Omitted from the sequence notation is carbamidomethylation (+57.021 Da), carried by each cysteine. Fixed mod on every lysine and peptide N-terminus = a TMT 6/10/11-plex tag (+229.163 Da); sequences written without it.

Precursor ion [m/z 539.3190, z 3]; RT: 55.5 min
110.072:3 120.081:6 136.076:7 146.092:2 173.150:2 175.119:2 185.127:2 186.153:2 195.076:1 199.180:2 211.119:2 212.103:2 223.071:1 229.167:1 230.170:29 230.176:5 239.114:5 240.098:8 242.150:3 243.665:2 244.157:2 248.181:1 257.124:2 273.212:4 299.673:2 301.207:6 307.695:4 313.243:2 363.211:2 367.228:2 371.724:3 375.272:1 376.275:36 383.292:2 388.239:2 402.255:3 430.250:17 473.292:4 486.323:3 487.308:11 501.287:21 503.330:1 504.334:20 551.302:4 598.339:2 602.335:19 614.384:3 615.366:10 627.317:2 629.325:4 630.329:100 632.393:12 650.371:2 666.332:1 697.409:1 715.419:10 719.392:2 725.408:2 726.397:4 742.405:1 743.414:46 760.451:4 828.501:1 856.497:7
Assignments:
mz,ion
376.275,y1 +K
504.334,y2 +Q
632.393,y3 +Q
760.451,y4 +Q
301.207,b1 +A
430.250,b2 +E
501.287,b3 +A
630.329,b4 +E
743.414,b5 +L
856.497,b6 +L
486.323,y2-H2O
487.308,y2-NH3
244.157,y2-NH3 2+
614.384,y3-H2O
615.366,y3-NH3
725.408,b5-H2O
273.212,a1
402.255,a2
473.292,a3
602.335,a4
715.419,a5
828.501,a6
242.150,int(LQ)
257.124,int(QQ)
230.170,tag ion
Putative peptide: AEAELLQQQK (confidence 99%)
Formula: C65[13C]8H124N16[15N]2O22
Error: +0.3 ppm
Share of listed intensity explained: 79%
Cleavages seen: 9 of 9
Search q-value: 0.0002
Neutral mass: 1614.935 Da

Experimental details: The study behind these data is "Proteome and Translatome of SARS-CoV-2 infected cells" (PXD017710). In terms of species, the sample is from Homo sapiens. Recorded for this sample: run type: fraction series; material: cells; fraction: 3. enzyme=trypsin. Note that the data were acquired on Q Exactive HF with HCD fragmentation.